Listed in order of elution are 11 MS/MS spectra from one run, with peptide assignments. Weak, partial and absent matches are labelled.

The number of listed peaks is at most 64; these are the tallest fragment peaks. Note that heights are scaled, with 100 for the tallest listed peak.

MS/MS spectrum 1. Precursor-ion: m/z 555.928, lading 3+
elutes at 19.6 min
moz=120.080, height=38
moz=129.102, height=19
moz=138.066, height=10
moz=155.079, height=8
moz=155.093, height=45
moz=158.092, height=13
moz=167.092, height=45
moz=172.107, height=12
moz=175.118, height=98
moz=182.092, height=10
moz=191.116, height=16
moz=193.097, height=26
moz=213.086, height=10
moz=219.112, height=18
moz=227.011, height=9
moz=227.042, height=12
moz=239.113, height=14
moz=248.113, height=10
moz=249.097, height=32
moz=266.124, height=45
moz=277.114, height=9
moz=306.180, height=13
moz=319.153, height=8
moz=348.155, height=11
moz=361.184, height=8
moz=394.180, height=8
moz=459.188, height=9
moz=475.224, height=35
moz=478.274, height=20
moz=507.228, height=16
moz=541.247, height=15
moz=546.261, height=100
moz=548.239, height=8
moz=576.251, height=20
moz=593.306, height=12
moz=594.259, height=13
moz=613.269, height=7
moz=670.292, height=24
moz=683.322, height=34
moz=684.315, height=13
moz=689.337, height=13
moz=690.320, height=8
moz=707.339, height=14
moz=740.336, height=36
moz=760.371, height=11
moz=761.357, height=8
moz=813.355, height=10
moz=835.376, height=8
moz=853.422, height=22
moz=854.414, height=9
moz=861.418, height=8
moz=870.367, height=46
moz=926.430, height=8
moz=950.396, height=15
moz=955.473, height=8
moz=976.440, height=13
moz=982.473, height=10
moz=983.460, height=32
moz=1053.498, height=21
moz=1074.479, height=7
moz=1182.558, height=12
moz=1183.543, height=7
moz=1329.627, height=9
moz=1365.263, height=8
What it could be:
1. HQAFEAELH(cam)ANADR, leaning, 75%
Neutral mass: 1664.762 Da
Marked peaks: y5+ (546.261) | y1+ (175.118) | b2+ (266.124) | imm(F) (120.080) | y6+ (740.336) | y4+ (475.224) | b2-NH3+ (249.097) | y7+ (853.422) | y9+ (1053.498) | internal AF (219.112) | internal AF-CO (191.116) | b6+ (684.315) | y1-NH3+ (158.092) | y10+ (1182.558) | internal AFE (348.155) | b7+ (813.355) | y8+ (982.473) | b2-H2O+ (248.113) | y11+ (1329.627) | b8+ (926.430) | y3+ (361.184) | b3-H2O+ (319.153) | b5+ (613.269)

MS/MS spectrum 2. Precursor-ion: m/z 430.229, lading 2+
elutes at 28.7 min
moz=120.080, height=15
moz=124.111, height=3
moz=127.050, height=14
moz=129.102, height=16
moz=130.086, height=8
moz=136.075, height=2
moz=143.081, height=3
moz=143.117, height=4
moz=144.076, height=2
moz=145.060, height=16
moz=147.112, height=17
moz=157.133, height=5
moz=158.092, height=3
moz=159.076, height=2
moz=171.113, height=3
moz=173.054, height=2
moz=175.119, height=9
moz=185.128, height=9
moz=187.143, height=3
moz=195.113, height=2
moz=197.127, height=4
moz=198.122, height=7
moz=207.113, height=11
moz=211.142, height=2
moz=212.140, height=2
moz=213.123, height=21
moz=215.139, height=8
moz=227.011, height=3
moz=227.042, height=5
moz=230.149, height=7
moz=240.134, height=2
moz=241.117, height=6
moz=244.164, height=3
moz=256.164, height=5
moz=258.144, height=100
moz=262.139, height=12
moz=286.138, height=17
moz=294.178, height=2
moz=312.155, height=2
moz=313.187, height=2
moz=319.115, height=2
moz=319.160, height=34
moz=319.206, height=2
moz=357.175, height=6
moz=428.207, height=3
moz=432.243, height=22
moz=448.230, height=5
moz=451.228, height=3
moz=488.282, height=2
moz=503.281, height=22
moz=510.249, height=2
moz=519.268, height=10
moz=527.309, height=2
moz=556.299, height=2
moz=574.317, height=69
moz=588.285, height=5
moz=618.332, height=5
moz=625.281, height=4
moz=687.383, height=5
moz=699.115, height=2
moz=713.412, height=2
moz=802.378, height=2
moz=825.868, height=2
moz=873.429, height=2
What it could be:
1. (cam)-DLAALGDK, leaning, 80%
2. D(cam)LAALGDK, doubtful, 5%
Too few site-determining ions to place the modification firmly.
Species: Homo sapiens
Neutral mass: 858.443 Da
Marked peaks for the first candidate: a2+ (258.144) | y6+ (574.317) | y3+ (319.160) | y4+ (432.243) | y5+ (503.281) | y1+ (147.112) | b2+ (286.138) | y1-H2O+ (129.102) | a1+ (145.060) | y2+ (262.139) | internal LA (185.128) | y1-NH3+ (130.086) | b3+ (357.175) | internal LAA (256.164) | internal LA-CO (157.133) | internal LG-CO (143.117) | internal AA (143.081) | internal LG (171.113) | b4+ (428.207) | b1+ (173.054) | internal AALG (313.187)

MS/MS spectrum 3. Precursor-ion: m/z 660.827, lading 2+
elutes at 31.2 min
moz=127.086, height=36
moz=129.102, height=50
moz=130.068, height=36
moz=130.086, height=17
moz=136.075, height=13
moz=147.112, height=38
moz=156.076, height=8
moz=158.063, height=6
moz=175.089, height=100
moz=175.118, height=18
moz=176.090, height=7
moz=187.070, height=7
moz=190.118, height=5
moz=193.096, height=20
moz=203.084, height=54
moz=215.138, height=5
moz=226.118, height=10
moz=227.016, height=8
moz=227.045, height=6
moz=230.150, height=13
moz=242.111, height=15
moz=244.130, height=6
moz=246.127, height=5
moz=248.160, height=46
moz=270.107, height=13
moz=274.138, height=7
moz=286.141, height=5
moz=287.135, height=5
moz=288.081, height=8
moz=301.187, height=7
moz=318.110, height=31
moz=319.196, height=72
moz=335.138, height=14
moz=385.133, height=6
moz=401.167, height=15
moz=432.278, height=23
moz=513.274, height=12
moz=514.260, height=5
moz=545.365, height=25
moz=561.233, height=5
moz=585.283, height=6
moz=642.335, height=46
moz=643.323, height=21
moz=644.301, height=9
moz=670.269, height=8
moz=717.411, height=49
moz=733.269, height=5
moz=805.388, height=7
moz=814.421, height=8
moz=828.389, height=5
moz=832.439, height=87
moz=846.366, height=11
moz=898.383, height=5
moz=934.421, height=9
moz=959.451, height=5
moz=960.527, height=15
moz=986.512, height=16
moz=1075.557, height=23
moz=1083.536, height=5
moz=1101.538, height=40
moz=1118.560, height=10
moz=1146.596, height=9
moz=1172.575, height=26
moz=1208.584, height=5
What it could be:
1. MADK(carb)DGDLIATK, leaning, 80%
2. (carb)-MADKDGDLIATK, doubtful, 10%
Too few site-determining ions to place the modification firmly.
Species: Homo sapiens
Neutral mass: 1319.639 Da
Marked peaks for the first candidate: a2+ (175.089) | y8+ (832.439) | y3+ (319.196) | b2+ (203.084) | y1-H2O+ (129.102) | y7+ (717.411) | y2+ (248.160) | y10-NH3+ (1101.538) | y1+ (147.112) | b3+ (318.110) | y11-NH3+ (1172.575) | y5+ (545.365) | y4+ (432.278) | y1-NH3+ (130.086) | y9-NH3+ (986.512) | internal DGDL (401.167) | y2-H2O+ (230.150) | y10+ (1118.560) | y8-H2O+ (814.421) | internal DGD (288.081) | y3-H2O+ (301.187) | internal AD (187.070) | internal GDL (286.141) | internal DK(carb) (287.135)

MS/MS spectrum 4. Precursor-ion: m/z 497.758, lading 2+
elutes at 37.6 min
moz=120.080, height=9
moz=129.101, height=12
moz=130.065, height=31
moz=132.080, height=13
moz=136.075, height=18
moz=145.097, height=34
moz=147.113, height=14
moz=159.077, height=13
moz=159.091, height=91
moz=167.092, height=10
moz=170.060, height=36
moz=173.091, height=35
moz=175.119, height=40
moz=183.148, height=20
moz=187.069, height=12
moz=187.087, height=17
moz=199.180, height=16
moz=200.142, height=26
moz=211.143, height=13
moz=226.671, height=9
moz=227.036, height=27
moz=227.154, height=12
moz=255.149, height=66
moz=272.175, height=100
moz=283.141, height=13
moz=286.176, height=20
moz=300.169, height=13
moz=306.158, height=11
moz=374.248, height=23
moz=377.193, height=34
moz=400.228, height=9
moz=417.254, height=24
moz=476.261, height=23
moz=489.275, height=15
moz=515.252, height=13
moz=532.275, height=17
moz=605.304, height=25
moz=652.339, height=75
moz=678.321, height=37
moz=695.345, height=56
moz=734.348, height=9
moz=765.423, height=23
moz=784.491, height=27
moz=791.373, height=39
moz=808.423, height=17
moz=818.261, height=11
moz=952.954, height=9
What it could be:
1. WLYDAK(carb)R, fairly confident, 90%
PTMs: carbamylation on K6
Cleavages seen: 5 of 6
Species: Homo sapiens
Neutral mass: 993.501 Da
Residues whose order the peaks leave open: A5-K6
Marked peaks: a2+ (272.175) | imm(W) (159.091) | y5+ (695.345) | y1+ (175.119) | y5-NH3+ (678.321) | y3+ (417.254) | imm(Y) (136.075) | y6+ (808.423) | y4+ (532.275) | b2+ (300.169) | y4-NH3+ (515.252) | y3-NH3+ (400.228)

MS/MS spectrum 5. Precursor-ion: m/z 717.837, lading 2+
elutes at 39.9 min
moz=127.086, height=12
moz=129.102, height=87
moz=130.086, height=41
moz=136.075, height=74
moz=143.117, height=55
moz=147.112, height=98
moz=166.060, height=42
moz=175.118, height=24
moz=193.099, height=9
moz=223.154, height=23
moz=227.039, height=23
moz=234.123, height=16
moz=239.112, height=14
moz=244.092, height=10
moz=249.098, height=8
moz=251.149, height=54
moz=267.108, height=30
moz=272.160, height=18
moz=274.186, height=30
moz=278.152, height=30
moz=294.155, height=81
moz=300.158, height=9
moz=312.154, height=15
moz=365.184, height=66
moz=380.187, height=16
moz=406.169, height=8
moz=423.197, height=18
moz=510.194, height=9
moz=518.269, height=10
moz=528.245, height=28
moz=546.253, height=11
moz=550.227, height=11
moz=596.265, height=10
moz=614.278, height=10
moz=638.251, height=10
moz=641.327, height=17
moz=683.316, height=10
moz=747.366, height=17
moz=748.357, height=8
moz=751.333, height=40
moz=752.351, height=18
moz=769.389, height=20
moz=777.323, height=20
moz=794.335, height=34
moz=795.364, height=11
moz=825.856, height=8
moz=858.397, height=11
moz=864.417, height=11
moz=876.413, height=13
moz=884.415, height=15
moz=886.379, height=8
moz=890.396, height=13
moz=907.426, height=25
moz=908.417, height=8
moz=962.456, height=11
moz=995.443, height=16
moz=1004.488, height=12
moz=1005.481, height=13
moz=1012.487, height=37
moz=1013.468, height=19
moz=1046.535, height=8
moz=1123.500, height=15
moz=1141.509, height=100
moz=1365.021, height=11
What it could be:
1. (carb)-IHEQDQLYSMK, fairly confident, 85%
PTMs: carbamylation on the N-terminus
Cleavages seen: 9 of 10
Species: Homo sapiens
Neutral mass: 1433.659 Da
Residues whose order the peaks leave open: I1-H2
Marked peaks: y9+ (1141.509) | y1+ (147.112) | a1+ (129.102) | b2+ (294.155) | imm(Y) (136.075) | y3+ (365.184) | y1-NH3+ (130.086) | y8+ (1012.487) | b6+ (794.335) | internal HE (267.108) | y2+ (278.152) | y4+ (528.245) | b7+ (907.426) | b6-NH3+ (777.323) | y6+ (769.389) | b3+ (423.197) | y6-NH3+ (752.351) | y5+ (641.327) | y8-NH3+ (995.443) | y7+ (884.415) | y9-H2O+ (1123.500) | internal HE-CO (239.112) | b7-NH3+ (890.396) | internal QD (244.092) | internal HEQD (510.194) | internal HE-H2O (249.098)

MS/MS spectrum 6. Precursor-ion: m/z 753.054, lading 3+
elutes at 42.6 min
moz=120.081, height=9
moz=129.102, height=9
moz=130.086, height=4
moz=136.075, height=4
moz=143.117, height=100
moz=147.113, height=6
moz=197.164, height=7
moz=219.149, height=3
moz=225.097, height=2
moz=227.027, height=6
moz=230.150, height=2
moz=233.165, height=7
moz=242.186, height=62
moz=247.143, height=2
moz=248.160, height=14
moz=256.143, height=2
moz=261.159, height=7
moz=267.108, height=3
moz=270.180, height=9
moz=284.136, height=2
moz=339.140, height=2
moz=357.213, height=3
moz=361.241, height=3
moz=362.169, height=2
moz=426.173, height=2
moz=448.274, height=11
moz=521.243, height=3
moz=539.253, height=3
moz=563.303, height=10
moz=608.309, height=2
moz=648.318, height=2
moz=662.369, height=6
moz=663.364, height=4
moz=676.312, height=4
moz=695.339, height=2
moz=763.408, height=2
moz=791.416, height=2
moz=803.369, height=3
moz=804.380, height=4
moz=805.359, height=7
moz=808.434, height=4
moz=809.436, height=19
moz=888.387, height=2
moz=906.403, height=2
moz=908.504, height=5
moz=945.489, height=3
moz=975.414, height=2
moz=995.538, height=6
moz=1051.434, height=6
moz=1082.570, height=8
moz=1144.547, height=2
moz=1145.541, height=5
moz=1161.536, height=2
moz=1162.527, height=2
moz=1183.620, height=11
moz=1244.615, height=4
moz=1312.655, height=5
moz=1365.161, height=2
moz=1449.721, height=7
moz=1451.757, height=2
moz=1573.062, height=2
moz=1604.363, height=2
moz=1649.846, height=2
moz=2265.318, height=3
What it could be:
1. (cam)-LVSNHSLHETSSVFVDSLTK, leaning, 75%
Neutral mass: 2256.140 Da
Marked peaks: a1+ (143.117) | a2+ (242.186) | y7+ (809.436) | y2+ (248.160) | y4+ (448.274) | y11+ (1183.620) | y5+ (563.303) | b2+ (270.180) | y1-H2O+ (129.102) | imm(F) (120.081) | y10+ (1082.570) | y13+ (1449.721) | y1+ (147.113) | y6+ (662.369) | y9+ (995.538) | y12+ (1312.655) | y8+ (908.504) | b7+ (808.434) | b11-H2O+ (1244.615) | y1-NH3+ (130.086) | b3+ (357.213) | internal VF-CO (219.149) | y3+ (361.241) | internal HE (267.108) | b8+ (945.489) | internal VF (247.143) | b5+ (608.309) | b6+ (695.339) | internal SNHS (426.173) | y15+ (1649.846) | y12-NH3++ (648.318) | internal SNH (339.140) | internal FVD (362.169) | internal HS (225.097) | y2-H2O+ (230.150)

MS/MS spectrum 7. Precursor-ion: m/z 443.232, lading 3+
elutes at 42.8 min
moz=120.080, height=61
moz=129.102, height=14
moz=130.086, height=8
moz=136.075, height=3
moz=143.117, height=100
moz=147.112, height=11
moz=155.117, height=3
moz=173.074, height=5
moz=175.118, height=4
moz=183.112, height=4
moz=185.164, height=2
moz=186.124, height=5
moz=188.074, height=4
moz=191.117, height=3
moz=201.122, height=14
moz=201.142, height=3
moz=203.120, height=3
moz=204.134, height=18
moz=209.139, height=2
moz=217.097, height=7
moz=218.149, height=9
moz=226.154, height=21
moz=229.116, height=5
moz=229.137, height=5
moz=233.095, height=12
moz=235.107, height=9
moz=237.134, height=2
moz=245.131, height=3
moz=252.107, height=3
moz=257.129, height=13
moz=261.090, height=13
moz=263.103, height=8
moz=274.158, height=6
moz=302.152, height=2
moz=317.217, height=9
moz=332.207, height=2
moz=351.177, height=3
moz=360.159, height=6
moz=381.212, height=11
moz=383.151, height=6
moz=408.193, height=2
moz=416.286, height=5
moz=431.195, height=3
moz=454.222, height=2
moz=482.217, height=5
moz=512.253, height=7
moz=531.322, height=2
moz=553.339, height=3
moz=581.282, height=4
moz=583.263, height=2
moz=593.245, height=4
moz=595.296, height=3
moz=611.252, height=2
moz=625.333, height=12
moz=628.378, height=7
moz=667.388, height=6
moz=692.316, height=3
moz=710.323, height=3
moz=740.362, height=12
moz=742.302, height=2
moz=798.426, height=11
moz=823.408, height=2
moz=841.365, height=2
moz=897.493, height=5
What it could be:
1. (cam)-LMEVMNHVLGK, leaning, 70%
Neutral mass: 1326.674 Da
Marked peaks: a1+ (143.117) | y2+ (204.134) | y1-H2O+ (129.102) | y1+ (147.112) | y7+ (798.426) | y3+ (317.217) | y1-NH3+ (130.086) | b4-H2O+ (512.253) | y6+ (667.388) | internal MEV (360.159) | a2+ (274.158) | internal MNH (383.151) | y4+ (416.286) | internal VMNH (482.217) | y8+ (897.493) | y2-H2O+ (186.124) | y5+ (553.339) | internal NHV (351.177) | b3+ (431.195) | b2+ (302.152)

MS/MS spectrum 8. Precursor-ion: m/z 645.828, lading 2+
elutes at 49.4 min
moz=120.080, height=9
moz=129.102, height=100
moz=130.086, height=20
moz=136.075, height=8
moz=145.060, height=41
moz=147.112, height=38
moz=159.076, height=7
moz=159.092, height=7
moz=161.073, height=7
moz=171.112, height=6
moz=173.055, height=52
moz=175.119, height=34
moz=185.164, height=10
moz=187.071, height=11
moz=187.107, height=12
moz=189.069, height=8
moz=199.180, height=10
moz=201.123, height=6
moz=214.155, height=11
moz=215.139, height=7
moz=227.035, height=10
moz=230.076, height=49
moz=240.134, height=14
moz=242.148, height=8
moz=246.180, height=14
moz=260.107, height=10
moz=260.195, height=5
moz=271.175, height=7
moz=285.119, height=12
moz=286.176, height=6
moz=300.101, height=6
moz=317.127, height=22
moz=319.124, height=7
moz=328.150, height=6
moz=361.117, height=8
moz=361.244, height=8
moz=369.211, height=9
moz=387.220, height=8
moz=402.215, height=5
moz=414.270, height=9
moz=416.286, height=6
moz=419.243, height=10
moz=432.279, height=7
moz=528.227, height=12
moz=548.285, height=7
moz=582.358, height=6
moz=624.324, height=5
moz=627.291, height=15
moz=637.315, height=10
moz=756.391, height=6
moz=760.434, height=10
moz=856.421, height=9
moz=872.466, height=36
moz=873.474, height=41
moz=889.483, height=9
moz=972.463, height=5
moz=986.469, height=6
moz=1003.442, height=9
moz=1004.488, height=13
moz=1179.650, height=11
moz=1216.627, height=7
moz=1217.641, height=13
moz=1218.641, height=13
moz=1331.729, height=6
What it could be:
1. (carb)-SRDEIVEMIR, tentative, 45%
2. SLQEEREMLR, doubtful, 15%
The evidence is split between these peptides.
Neutral mass: 1289.641 Da
Marked peaks for the first candidate: y1+ (175.119) | y3+ (419.243) | parent-NH3++ (637.315) | y6+ (760.434) | y7+ (889.483) | b8+ (1003.442) | y4+ (548.285) | y2-NH3+ (271.175) | y3-NH3+ (402.215)

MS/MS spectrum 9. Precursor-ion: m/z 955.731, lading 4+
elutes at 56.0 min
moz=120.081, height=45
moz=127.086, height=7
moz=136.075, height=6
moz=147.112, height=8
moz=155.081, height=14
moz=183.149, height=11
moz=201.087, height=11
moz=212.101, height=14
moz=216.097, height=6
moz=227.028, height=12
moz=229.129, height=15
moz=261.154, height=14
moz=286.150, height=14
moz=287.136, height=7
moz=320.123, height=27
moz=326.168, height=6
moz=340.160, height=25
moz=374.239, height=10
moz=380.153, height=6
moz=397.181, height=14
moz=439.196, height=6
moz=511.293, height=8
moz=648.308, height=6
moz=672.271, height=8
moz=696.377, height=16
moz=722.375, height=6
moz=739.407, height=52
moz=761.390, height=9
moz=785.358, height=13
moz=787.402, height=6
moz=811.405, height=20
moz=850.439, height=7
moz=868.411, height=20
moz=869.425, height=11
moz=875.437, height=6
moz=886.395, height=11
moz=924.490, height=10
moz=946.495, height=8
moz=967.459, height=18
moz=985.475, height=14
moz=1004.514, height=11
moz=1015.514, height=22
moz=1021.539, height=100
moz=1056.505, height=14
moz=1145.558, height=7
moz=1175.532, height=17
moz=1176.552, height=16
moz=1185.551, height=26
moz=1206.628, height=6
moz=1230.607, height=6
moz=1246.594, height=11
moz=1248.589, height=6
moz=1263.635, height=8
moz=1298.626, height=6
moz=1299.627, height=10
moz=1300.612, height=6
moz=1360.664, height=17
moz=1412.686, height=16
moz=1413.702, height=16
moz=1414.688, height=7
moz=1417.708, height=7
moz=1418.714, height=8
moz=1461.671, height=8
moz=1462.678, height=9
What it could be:
1. GDFFPPERPQQ(deam)LPHGLGGIGMGLGPGGQPIDANHLNK, doubtful, 20%
2. GDFFPPERPQ(deam)QLPHGLGGIGMGLGPGGQPIDANHLNK, doubtful, 15%
3. GDFFPPERPQQLPHGLGGIGMGLGPGGQPIDANHLNK with an M+1 precursor, doubtful, 5%
Neutral mass: 3818.895 Da
Marked peaks for the first candidate: y9+ (1021.539) | imm(F) (120.081) | b3+ (320.123) | internal PGGQ (340.160) | y7+ (811.405) | y6+ (696.377) | internal GPG (212.101) | y2+ (261.154) | y9-NH3+ (1004.514) | y12-NH3+ (1246.594) | y8+ (924.490) | y3+ (374.239) | y4+ (511.293) | y14+ isotope (1418.714) | y1+ (147.112) | y12+ (1263.635) | y14+ (1417.708) | b22++ (1145.558) | b11+ (1300.612) | b26-H2O++ (1298.626) | internal PIDANH (648.308) | y11+ (1206.628) | b24++ (1230.607) | internal PID (326.168)

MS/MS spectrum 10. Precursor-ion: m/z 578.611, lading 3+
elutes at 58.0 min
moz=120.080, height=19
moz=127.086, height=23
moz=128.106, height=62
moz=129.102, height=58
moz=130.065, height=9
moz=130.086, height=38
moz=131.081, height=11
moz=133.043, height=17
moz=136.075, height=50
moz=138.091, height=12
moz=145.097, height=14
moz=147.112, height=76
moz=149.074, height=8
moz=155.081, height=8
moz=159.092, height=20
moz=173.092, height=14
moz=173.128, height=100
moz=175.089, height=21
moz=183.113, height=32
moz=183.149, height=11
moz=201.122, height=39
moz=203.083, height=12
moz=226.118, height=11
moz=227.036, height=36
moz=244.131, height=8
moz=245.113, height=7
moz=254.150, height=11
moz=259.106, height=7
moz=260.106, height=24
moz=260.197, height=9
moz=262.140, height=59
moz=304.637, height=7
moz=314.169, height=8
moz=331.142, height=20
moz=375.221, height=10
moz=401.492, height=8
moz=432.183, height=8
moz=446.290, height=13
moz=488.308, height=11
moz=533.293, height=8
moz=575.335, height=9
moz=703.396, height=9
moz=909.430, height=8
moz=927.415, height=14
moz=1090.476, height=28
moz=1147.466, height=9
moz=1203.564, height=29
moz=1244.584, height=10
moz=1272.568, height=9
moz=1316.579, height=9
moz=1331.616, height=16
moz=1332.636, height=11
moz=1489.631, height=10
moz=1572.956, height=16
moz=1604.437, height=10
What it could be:
1. VTAMQLYEC(cam)QLIDK and a sodium ion in place of a proton (+21.982 Da), position not fixed by the fragments, fairly confident, 90%
Species: Homo sapiens
Neutral mass: 1732.811 Da
Marked peaks: a2+ (173.128) | y1+ (147.112) | y2+ (262.140) | y1-H2O+ (129.102) | imm(Y) (136.075) | b2+ (201.122) | y1-NH3+ (130.086) | b2-H2O+ (183.113) | y9+ (1203.564) | y8+ (1090.476) | internal MQ (260.106) | internal AM-CO (175.089) | internal AMQ (331.142) | imm(C(cam)) (133.043) | y10+ (1331.616) | internal TA-CO (145.097) | internal TA (173.092) | y7+ (927.415) | internal AM (203.083) | b3-H2O+ (254.150) | y4+ (488.308) | y3+ (375.221) | y2-H2O+ (244.131) | internal TA-H2O (155.081) | y2-NH3+ (245.113)

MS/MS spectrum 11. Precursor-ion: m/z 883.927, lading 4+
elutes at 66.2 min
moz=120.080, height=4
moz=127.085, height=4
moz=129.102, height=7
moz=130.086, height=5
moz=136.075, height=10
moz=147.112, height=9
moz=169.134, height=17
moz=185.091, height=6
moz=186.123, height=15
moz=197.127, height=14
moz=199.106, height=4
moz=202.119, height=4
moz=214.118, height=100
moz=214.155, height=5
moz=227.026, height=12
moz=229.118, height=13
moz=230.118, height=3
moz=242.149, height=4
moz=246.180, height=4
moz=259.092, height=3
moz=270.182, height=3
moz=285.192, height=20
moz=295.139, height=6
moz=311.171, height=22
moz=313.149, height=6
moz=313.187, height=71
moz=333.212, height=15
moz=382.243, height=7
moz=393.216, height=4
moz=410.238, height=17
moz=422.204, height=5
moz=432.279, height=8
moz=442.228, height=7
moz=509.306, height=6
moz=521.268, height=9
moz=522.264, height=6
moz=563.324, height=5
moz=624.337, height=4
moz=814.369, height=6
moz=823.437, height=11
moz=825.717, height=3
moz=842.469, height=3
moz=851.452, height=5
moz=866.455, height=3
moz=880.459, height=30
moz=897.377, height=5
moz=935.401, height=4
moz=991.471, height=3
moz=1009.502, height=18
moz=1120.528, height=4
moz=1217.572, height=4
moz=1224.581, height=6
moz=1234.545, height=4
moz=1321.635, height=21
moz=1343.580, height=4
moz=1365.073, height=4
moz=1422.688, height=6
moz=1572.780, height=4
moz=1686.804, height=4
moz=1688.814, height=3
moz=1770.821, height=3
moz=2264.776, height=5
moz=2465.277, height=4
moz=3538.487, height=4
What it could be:
1. (carb)-GLVEPVNVVDNGDGTHTVTYTPSQEGPYMVSVK, fairly confident, 90%
PTMs: carbamylation on the N-terminus
Cleavages seen: 16 of 32
Species: Homo sapiens
Neutral mass: 3531.679 Da
Residues whose order the peaks leave open: G1-L2, P5-V8, V9-V18, T19-Y20, S23-Q24, P27-Y28
Marked peaks: b2+ (214.118) | b3+ (313.187) | y8+ (880.459) | internal PVN (311.171) | y12+ (1321.635) | a3+ (285.192) | y9+ (1009.502) | internal PVNV (410.238) | internal PV-CO (169.134) | a2+ (186.123) | y3+ (333.212) | internal PV (197.127) | internal VE (229.118) | y7+ (823.437) | imm(Y) (136.075) | y1+ (147.112) | b5-H2O+ (521.268) | y4+ (432.279) | b4+ (442.228) | y1-H2O+ (129.102) | internal PSQ-H2O (295.139) | y13+ (1422.688) | internal PSQ (313.149) | y11+ (1224.581) | internal PS (185.091) | internal PVNVV (509.306) | b8+ (851.452) | y5+ (563.324) | y1-NH3+ (130.086) | internal PVNVVD (624.337) | y15+ (1686.804) | internal TP (199.106) | y10-NH3+ (1120.528) | y2+ (246.180)

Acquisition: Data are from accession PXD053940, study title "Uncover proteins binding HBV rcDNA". Sample organism: Homo sapiens. The sample: strain: HepG2-NTCP-K7; material: cell extract; time: 5 min; extract: streptavidin bead pull-down, urea elution. The proteins underwent trypsin digestion. MS2 spectra: HCD, acquired on Orbitrap Exploris 480.